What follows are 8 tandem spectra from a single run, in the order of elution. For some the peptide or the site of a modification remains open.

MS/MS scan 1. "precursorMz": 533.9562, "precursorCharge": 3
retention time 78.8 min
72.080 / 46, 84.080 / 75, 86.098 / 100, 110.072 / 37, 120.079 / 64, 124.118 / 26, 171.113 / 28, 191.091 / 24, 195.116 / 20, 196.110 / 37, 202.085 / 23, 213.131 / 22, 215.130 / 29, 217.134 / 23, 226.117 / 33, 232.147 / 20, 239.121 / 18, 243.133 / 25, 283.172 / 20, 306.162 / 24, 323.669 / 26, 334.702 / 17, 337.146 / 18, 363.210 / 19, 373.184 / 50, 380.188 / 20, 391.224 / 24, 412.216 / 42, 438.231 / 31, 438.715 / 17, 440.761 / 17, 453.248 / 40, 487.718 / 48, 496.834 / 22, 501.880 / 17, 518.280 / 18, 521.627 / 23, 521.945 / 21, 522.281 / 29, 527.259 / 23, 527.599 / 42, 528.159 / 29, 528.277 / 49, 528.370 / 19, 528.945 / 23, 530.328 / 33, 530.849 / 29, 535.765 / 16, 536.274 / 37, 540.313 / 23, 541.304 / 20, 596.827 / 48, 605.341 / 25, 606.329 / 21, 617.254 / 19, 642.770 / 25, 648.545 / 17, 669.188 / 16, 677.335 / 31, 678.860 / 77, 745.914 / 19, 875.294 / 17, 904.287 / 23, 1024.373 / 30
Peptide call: not identified

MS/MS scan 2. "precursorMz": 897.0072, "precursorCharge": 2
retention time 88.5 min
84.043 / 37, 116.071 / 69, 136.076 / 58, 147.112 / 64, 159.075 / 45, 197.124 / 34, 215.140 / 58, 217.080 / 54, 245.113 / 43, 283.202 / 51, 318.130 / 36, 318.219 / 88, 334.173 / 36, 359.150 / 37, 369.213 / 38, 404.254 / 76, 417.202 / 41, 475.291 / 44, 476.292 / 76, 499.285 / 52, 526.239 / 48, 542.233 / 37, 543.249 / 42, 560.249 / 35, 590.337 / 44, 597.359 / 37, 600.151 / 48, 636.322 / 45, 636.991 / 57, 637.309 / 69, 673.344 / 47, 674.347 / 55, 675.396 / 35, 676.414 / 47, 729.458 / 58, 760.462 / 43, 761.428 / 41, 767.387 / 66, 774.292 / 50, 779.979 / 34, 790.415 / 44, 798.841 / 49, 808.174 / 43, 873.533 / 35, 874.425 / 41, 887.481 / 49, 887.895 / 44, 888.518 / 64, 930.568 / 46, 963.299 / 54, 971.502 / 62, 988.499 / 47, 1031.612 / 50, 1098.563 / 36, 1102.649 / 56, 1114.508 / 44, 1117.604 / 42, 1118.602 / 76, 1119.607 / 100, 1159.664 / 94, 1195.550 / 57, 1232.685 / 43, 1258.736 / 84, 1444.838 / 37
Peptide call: FSLSVVGATGLGLTATGLK as its M+1 isotope - high
Matched peaks:
84.043 / 37 = unassigned, 116.071 / 69 = unassigned, 136.076 / 58 = unassigned, 147.112 / 64 = y1+, 159.075 / 45 = unassigned, 197.124 / 34 = unassigned, 215.140 / 58 = unassigned, 217.080 / 54 = unassigned, 245.113 / 43 = unassigned, 283.202 / 51 = unassigned, 318.130 / 36 = unassigned, 318.219 / 88 = unassigned, 334.173 / 36 = unassigned, 359.150 / 37 = unassigned, 369.213 / 38 = unassigned, 404.254 / 76 = unassigned, 417.202 / 41 = unassigned, 475.291 / 44 = unassigned, 476.292 / 76 = unassigned, 499.285 / 52 = unassigned, 526.239 / 48 = unassigned, 542.233 / 37 = unassigned, 543.249 / 42 = unassigned, 560.249 / 35 = unassigned, 590.337 / 44 = unassigned, 597.359 / 37 = unassigned, 600.151 / 48 = unassigned, 636.322 / 45 = unassigned, 636.991 / 57 = unassigned, 637.309 / 69 = unassigned, 673.344 / 47 = unassigned, 674.347 / 55 = unassigned, 675.396 / 35 = unassigned, 676.414 / 47 = unassigned, 729.458 / 58 = unassigned, 760.462 / 43 = y8+, 761.428 / 41 = b8+, 767.387 / 66 = unassigned, 774.292 / 50 = unassigned, 779.979 / 34 = unassigned, 790.415 / 44 = unassigned, 798.841 / 49 = unassigned, 808.174 / 43 = unassigned, 873.533 / 35 = y9+, 874.425 / 41 = unassigned, 887.481 / 49 = unassigned, 887.895 / 44 = unassigned, 888.518 / 64 = unassigned, 930.568 / 46 = y10+, 963.299 / 54 = unassigned, 971.502 / 62 = unassigned, 988.499 / 47 = unassigned, 1031.612 / 50 = y11+, 1098.563 / 36 = unassigned, 1102.649 / 56 = y12+, 1114.508 / 44 = unassigned, 1117.604 / 42 = unassigned, 1118.602 / 76 = unassigned, 1119.607 / 100 = unassigned, 1159.664 / 94 = y13+, 1195.550 / 57 = unassigned, 1232.685 / 43 = unassigned, 1258.736 / 84 = y14+, 1444.838 / 37 = y16+

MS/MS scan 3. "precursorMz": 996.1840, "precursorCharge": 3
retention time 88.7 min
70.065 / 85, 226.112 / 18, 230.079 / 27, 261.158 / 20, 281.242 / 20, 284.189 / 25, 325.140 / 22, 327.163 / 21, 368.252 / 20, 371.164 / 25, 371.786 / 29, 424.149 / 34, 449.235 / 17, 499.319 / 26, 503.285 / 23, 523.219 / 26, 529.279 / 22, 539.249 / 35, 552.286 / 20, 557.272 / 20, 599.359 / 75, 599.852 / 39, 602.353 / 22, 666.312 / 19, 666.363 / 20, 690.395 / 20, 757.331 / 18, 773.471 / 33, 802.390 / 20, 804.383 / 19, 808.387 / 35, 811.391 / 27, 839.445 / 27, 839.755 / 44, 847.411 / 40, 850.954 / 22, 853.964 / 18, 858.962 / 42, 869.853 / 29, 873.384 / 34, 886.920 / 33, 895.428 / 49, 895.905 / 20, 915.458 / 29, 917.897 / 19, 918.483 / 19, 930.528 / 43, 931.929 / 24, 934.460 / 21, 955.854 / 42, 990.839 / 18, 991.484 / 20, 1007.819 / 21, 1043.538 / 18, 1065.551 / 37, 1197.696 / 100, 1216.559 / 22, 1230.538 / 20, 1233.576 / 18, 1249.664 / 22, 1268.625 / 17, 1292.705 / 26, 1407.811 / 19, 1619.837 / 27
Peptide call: FIEVFKDQNFPPGSSILFTQSPTGSLK as its M+2 isotope - moderate
Matched peaks:
70.065 / 85 = immonium P, 226.112 / 18 = unassigned, 230.079 / 27 = unassigned, 261.158 / 20 = b2+, 281.242 / 20 = unassigned, 284.189 / 25 = unassigned, 325.140 / 22 = unassigned, 327.163 / 21 = unassigned, 368.252 / 20 = unassigned, 371.164 / 25 = unassigned, 371.786 / 29 = unassigned, 424.149 / 34 = unassigned, 449.235 / 17 = unassigned, 499.319 / 26 = unassigned, 503.285 / 23 = unassigned, 523.219 / 26 = unassigned, 529.279 / 22 = unassigned, 539.249 / 35 = unassigned, 552.286 / 20 = b9-H2O++, 557.272 / 20 = unassigned, 599.359 / 75 = unassigned, 599.852 / 39 = unassigned, 602.353 / 22 = y6+, 666.312 / 19 = unassigned, 666.363 / 20 = unassigned, 690.395 / 20 = unassigned, 757.331 / 18 = unassigned, 773.471 / 33 = unassigned, 802.390 / 20 = unassigned, 804.383 / 19 = unassigned, 808.387 / 35 = unassigned, 811.391 / 27 = unassigned, 839.445 / 27 = unassigned, 839.755 / 44 = unassigned, 847.411 / 40 = b15++, 850.954 / 22 = unassigned, 853.964 / 18 = unassigned, 858.962 / 42 = y17++, 869.853 / 29 = unassigned, 873.384 / 34 = unassigned, 886.920 / 33 = unassigned, 895.428 / 49 = b16-NH3++, 895.905 / 20 = unassigned, 915.458 / 29 = unassigned, 917.897 / 19 = unassigned, 918.483 / 19 = y9+, 930.528 / 43 = unassigned, 931.929 / 24 = unassigned, 934.460 / 21 = unassigned, 955.854 / 42 = unassigned, 990.839 / 18 = unassigned, 991.484 / 20 = unassigned, 1007.819 / 21 = unassigned, 1043.538 / 18 = unassigned, 1065.551 / 37 = y10+, 1197.696 / 100 = unassigned, 1216.559 / 22 = unassigned, 1230.538 / 20 = unassigned, 1233.576 / 18 = unassigned, 1249.664 / 22 = unassigned, 1268.625 / 17 = b10+, 1292.705 / 26 = unassigned, 1407.811 / 19 = unassigned, 1619.837 / 27 = y16+

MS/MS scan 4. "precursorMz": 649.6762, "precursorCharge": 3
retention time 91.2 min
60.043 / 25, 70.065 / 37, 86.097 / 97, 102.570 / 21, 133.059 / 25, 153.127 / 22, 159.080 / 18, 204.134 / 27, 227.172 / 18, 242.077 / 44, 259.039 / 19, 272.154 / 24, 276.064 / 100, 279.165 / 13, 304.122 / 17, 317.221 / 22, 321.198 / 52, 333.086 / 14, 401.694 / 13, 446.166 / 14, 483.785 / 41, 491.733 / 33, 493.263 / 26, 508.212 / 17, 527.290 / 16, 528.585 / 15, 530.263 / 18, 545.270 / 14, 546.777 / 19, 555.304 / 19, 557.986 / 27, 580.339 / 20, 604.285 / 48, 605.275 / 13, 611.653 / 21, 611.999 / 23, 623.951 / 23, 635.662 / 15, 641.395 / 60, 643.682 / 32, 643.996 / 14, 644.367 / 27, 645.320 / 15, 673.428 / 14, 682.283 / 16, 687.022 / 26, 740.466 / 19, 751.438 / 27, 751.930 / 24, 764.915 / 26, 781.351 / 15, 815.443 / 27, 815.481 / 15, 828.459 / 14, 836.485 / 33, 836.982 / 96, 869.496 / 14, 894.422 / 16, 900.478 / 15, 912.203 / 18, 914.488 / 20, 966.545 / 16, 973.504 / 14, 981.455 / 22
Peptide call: none found

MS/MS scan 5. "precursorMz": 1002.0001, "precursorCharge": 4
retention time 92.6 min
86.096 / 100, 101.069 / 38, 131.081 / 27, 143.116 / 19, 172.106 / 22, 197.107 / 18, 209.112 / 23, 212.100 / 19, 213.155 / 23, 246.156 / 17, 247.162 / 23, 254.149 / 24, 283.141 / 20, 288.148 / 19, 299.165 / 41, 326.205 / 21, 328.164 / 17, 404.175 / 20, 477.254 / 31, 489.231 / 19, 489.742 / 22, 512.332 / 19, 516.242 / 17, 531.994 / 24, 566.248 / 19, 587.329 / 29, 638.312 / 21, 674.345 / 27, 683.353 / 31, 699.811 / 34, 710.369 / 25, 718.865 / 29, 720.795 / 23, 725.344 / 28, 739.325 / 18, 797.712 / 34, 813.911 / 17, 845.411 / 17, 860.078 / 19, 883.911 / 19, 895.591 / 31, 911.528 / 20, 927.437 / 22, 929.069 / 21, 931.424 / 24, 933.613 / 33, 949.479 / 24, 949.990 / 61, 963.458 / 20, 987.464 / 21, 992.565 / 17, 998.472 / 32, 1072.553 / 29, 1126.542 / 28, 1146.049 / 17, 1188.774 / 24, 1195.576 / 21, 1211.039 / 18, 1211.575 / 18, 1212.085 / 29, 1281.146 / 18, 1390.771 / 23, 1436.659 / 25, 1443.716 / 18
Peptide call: VLNNHPQFQSISAFSNIYNNTGIFGIQATTSSDFAAK as its M+2 isotope - high
Matched peaks:
86.096 / 100 = immonium L/I, 101.069 / 38 = unassigned, 131.081 / 27 = unassigned, 143.116 / 19 = unassigned, 172.106 / 22 = unassigned, 197.107 / 18 = unassigned, 209.112 / 23 = unassigned, 212.100 / 19 = unassigned, 213.155 / 23 = unassigned, 246.156 / 17 = unassigned, 247.162 / 23 = unassigned, 254.149 / 24 = unassigned, 283.141 / 20 = unassigned, 288.148 / 19 = unassigned, 299.165 / 41 = unassigned, 326.205 / 21 = unassigned, 328.164 / 17 = unassigned, 404.175 / 20 = unassigned, 477.254 / 31 = unassigned, 489.231 / 19 = unassigned, 489.742 / 22 = unassigned, 512.332 / 19 = unassigned, 516.242 / 17 = unassigned, 531.994 / 24 = unassigned, 566.248 / 19 = unassigned, 587.329 / 29 = unassigned, 638.312 / 21 = y6+, 674.345 / 27 = b12-H2O++, 683.353 / 31 = b12++, 699.811 / 34 = unassigned, 710.369 / 25 = unassigned, 718.865 / 29 = b13++, 720.795 / 23 = unassigned, 725.344 / 28 = y7+, 739.325 / 18 = unassigned, 797.712 / 34 = unassigned, 813.911 / 17 = unassigned, 845.411 / 17 = unassigned, 860.078 / 19 = unassigned, 883.911 / 19 = unassigned, 895.591 / 31 = unassigned, 911.528 / 20 = unassigned, 927.437 / 22 = y9+, 929.069 / 21 = unassigned, 931.424 / 24 = unassigned, 933.613 / 33 = unassigned, 949.479 / 24 = b17++, 949.990 / 61 = unassigned, 963.458 / 20 = y19-NH3++, 987.464 / 21 = unassigned, 992.565 / 17 = unassigned, 998.472 / 32 = y10+, 1072.553 / 29 = unassigned, 1126.542 / 28 = y11+, 1146.049 / 17 = unassigned, 1188.774 / 24 = unassigned, 1195.576 / 21 = b21++, 1211.039 / 18 = unassigned, 1211.575 / 18 = unassigned, 1212.085 / 29 = unassigned, 1281.146 / 18 = unassigned, 1390.771 / 23 = unassigned, 1436.659 / 25 = unassigned, 1443.716 / 18 = y14+

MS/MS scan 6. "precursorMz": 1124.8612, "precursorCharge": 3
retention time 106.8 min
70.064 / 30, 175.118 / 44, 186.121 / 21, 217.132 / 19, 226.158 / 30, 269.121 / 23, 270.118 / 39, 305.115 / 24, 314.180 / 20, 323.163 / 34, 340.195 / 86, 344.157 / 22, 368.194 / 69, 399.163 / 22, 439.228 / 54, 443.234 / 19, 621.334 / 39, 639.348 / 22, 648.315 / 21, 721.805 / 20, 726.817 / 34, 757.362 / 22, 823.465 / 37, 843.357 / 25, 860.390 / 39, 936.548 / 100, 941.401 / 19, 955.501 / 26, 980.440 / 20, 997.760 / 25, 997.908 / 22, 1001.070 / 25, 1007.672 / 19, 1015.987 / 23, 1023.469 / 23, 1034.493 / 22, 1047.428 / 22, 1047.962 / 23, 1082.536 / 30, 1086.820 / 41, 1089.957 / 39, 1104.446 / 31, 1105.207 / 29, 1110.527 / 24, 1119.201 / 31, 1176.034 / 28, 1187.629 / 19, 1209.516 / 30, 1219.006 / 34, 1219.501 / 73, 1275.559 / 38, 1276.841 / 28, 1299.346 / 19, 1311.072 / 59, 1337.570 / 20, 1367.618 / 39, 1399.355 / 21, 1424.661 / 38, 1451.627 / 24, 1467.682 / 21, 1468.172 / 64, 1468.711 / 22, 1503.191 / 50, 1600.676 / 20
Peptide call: GGPGVASILAIGTANPDNFFNQADYPDYYFR, carrying a sodium ion in place of a proton (+21.982 Da) at an undetermined site - high
Matched peaks:
70.064 / 30 = immonium P, 175.118 / 44 = y1+, 186.121 / 21 = unassigned, 217.132 / 19 = unassigned, 226.158 / 30 = unassigned, 269.121 / 23 = b4+, 270.118 / 39 = unassigned, 305.115 / 24 = unassigned, 314.180 / 20 = unassigned, 323.163 / 34 = unassigned, 340.195 / 86 = a5+, 344.157 / 22 = int(GTAN), 368.194 / 69 = b5+, 399.163 / 22 = unassigned, 439.228 / 54 = b6+, 443.234 / 19 = unassigned, 621.334 / 39 = b8-H2O+, 639.348 / 22 = b8+, 648.315 / 21 = y4+, 721.805 / 20 = unassigned, 726.817 / 34 = unassigned, 757.362 / 22 = unassigned, 823.465 / 37 = b10+, 843.357 / 25 = y6-NH3+, 860.390 / 39 = y6+, 936.548 / 100 = b11+, 941.401 / 19 = unassigned, 955.501 / 26 = unassigned, 980.440 / 20 = unassigned, 997.760 / 25 = unassigned, 997.908 / 22 = unassigned, 1001.070 / 25 = unassigned, 1007.672 / 19 = unassigned, 1015.987 / 23 = unassigned, 1023.469 / 23 = y7+, 1034.493 / 22 = unassigned, 1047.428 / 22 = y16++, 1047.962 / 23 = unassigned, 1082.536 / 30 = unassigned, 1086.820 / 41 = unassigned, 1089.957 / 39 = unassigned, 1104.446 / 31 = y17++, 1105.207 / 29 = unassigned, 1110.527 / 24 = unassigned, 1119.201 / 31 = parent-NH3+++, 1176.034 / 28 = unassigned, 1187.629 / 19 = unassigned, 1209.516 / 30 = y9+, 1219.006 / 34 = y20++, 1219.501 / 73 = y20++ iso1, 1275.559 / 38 = y21++, 1276.841 / 28 = unassigned, 1299.346 / 19 = unassigned, 1311.072 / 59 = y22++, 1337.570 / 20 = y10+, 1367.618 / 39 = y23++, 1399.355 / 21 = unassigned, 1424.661 / 38 = unassigned, 1451.627 / 24 = y11+, 1467.682 / 21 = y25++, 1468.172 / 64 = y25++ iso1, 1468.711 / 22 = unassigned, 1503.191 / 50 = y26++, 1600.676 / 20 = unassigned

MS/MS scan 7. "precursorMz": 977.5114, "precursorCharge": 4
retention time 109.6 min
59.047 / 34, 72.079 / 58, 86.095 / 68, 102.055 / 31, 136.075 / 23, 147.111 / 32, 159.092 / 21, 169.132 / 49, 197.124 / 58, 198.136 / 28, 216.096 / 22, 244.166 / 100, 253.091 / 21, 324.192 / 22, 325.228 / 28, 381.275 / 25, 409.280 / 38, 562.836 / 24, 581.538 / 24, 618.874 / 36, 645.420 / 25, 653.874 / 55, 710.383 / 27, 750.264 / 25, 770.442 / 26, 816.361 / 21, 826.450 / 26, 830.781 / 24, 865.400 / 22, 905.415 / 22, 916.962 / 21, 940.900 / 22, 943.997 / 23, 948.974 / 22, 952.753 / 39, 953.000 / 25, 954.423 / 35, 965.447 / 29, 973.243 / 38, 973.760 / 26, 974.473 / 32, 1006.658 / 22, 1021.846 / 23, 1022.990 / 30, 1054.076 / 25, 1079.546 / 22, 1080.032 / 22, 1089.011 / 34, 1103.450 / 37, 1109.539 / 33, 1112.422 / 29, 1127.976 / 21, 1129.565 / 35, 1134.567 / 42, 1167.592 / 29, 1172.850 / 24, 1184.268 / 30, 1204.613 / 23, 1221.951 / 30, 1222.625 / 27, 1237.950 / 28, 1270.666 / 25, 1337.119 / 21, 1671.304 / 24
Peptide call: no confident match

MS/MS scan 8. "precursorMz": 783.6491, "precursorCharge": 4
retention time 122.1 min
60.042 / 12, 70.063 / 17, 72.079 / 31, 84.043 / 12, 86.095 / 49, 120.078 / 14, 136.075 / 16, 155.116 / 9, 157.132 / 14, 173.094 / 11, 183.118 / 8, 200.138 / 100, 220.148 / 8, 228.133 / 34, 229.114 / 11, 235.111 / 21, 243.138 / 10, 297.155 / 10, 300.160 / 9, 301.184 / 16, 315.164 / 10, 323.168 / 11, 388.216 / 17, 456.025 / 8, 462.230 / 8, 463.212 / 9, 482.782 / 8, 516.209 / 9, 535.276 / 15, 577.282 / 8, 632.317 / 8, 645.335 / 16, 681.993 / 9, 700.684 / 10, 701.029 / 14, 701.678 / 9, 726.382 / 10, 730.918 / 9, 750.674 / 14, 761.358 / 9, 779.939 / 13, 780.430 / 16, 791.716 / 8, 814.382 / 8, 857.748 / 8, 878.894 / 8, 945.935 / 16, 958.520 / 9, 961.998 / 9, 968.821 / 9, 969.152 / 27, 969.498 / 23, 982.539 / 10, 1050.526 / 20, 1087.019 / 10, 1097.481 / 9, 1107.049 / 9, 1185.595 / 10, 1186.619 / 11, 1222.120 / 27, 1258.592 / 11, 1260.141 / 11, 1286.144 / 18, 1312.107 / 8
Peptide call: NLSFVEAASLPLALETAYGGLELAQFSPGK + a potassium ion in place of a proton (+37.956 Da) (site open) - low
Matched peaks:
60.042 / 12 = unassigned, 70.063 / 17 = immonium P, 72.079 / 31 = immonium V, 84.043 / 12 = immonium E-H2O, 86.095 / 49 = immonium L/I, 120.078 / 14 = immonium F, 136.075 / 16 = immonium Y, 155.116 / 9 = unassigned, 157.132 / 14 = unassigned, 173.094 / 11 = unassigned, 183.118 / 8 = unassigned, 200.138 / 100 = a2+, 220.148 / 8 = unassigned, 228.133 / 34 = b2+, 229.114 / 11 = int(VE), 235.111 / 21 = unassigned, 243.138 / 10 = unassigned, 297.155 / 10 = b3-H2O+, 300.160 / 9 = unassigned, 301.184 / 16 = y3+, 315.164 / 10 = b3+, 323.168 / 11 = y6-H2O++, 388.216 / 17 = y4+, 456.025 / 8 = unassigned, 462.230 / 8 = b4+, 463.212 / 9 = int(SFVE), 482.782 / 8 = unassigned, 516.209 / 9 = unassigned, 535.276 / 15 = y5+, 577.282 / 8 = unassigned, 632.317 / 8 = unassigned, 645.335 / 16 = y6-H2O+, 681.993 / 9 = unassigned, 700.684 / 10 = unassigned, 701.029 / 14 = unassigned, 701.678 / 9 = unassigned, 726.382 / 10 = unassigned, 730.918 / 9 = unassigned, 750.674 / 14 = unassigned, 761.358 / 9 = unassigned, 779.939 / 13 = unassigned, 780.430 / 16 = unassigned, 791.716 / 8 = unassigned, 814.382 / 8 = unassigned, 857.748 / 8 = unassigned, 878.894 / 8 = unassigned, 945.935 / 16 = unassigned, 958.520 / 9 = unassigned, 961.998 / 9 = unassigned, 968.821 / 9 = unassigned, 969.152 / 27 = unassigned, 969.498 / 23 = unassigned, 982.539 / 10 = unassigned, 1050.526 / 20 = y20++, 1087.019 / 10 = unassigned, 1097.481 / 9 = unassigned, 1107.049 / 9 = y21++, 1185.595 / 10 = y12-H2O+, 1186.619 / 11 = y12-NH3+, 1222.120 / 27 = unassigned, 1258.592 / 11 = unassigned, 1260.141 / 11 = unassigned, 1286.144 / 18 = y25++, 1312.107 / 8 = unassigned

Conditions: In terms of species, the sample is from Morus alba. Morus alba cell suspension cultures were elicited with methyl-beta-cyclodextrin plus methyl jasmonate to study stilbene biosynthesis. Elicited and control cultures were sampled over a time course, and label-free proteomics was run at 24, 48 and 72 hours alongside RNA-seq used to reannotate the genome. The proteins had been digested by trypsin. Fragment spectra were generated by CID and measured on 6550 iFunnel Q-TOF LC/MS.